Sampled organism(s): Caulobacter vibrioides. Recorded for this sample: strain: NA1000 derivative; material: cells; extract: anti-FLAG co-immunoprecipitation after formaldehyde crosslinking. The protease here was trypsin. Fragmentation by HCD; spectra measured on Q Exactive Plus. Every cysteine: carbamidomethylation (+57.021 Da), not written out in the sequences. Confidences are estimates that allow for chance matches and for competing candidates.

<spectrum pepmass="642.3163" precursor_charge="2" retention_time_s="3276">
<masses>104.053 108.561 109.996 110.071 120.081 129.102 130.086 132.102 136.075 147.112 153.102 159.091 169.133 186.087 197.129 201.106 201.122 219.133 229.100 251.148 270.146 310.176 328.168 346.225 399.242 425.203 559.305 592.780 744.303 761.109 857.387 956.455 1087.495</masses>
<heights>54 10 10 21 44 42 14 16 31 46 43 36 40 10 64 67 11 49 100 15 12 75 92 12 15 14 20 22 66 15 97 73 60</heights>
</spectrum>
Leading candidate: VPMVLGMMDYK, almost certain, 99%
Modified residues: none; Theoretical neutral mass: 1282.6124 Da; Error: +4.4 ppm; Bond coverage: 8 of 10; Protein: 1-acyl-sn-glycerol-3-phosphate acyltransferase (CCNA_01977, A0A0H3C8N9); Location: 136-146; Species: Caulobacter vibrioides; Precursor neutral mass: 1282.618 Da
Interpreted peaks: 104.053 (imm M), 129.102 (y1-H2O), 130.086 (y1-NH3), 136.075 (imm Y), 147.112 (y1), 169.133 (a2), 197.129 (b2), 201.106 (int PM-CO), 229.100 (int PM), 310.176 (y2), 328.168 (b3), 425.203 (y3), 592.780 (y10++), 744.303 (y6), 857.387 (y7), 956.455 (y8), 1087.495 (y9)